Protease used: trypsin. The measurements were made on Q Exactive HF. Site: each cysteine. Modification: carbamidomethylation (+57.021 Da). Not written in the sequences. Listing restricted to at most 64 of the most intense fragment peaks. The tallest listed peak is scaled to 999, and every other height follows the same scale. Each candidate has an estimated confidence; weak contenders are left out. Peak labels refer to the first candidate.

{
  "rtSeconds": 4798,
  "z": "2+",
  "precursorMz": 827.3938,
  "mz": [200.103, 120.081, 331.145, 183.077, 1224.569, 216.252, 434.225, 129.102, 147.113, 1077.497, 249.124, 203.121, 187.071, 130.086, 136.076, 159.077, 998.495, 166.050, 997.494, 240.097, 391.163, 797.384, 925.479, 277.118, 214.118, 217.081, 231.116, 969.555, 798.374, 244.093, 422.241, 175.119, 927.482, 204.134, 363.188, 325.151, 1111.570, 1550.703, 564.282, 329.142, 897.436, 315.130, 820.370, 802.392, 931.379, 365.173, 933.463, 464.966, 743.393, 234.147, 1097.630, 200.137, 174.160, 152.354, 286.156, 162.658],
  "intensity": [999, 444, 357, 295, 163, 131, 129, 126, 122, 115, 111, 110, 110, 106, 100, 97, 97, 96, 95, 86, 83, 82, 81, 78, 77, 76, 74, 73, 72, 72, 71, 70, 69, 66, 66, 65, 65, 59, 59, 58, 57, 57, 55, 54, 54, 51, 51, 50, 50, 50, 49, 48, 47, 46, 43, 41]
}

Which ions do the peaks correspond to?
y1 +K (147.113) | y3 +SE (363.188) | y4 +A (434.225) | y7 +EQE (820.370) | y10 +GSI (1077.497) | y11 +F (1224.569) | b2 +AQ (200.103) | b3 +M (331.145) | y1-18 (129.102) | y1-17 (130.086) | b2-17 (183.077) | int. AS (159.077) | int. MV-28 (203.121) | int. SE (217.081) | int. MV (231.116) | imm(F) (120.081)

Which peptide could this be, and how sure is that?
AQMVFGSIEQEASEK (prob. 0.99)

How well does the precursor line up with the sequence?
We calculate m/z 827.3931, so the error is +0.9 ppm.

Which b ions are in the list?
b2 and b3.